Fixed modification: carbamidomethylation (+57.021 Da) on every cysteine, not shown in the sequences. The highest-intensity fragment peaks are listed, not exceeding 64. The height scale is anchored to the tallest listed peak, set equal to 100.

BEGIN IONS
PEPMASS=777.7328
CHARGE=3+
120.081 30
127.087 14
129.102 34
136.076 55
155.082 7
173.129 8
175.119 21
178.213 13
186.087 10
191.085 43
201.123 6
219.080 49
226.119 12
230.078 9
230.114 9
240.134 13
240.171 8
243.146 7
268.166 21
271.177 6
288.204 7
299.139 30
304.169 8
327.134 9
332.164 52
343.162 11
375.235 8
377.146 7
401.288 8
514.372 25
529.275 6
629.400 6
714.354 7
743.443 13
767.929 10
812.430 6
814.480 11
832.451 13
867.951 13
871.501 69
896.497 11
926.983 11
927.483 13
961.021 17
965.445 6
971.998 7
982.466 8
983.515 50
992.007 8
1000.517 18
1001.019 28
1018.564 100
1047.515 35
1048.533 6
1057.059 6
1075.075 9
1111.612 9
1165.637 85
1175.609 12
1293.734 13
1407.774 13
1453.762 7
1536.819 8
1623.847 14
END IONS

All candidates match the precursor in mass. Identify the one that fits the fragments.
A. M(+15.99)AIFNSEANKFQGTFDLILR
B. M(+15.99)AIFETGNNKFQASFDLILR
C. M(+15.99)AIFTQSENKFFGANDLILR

C, namely M(+15.99)AIFTQSENKFFGANDLILR.

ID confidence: 0.99
Marked peaks:
1018.56  y9
1165.64  y10
871.50  y8
332.16  b3
219.08  b2
191.09  a2
120.08  imm. F
1001.02  y17++ 13C
514.37  y4
175.12  y1
268.17  b3-CH4SO
1000.52  y17++
1623.85  y14
927.48  y16++ 13C
1293.73  y11
743.44  y6
867.95  y15-NH3++
1407.77  y12
814.48  y7
343.16  internal NDL
926.98  y16++
186.09  internal AN
230.11  internal TQ
230.08  internal ND
992.01  y17-NH3++
401.29  y3
1536.82  y13
304.17  a3
155.08  b2-CH4SO
243.15  internal NK
288.20  y2
629.40  y5
812.43  y14++
1057.06  y18++
271.18  y2-NH3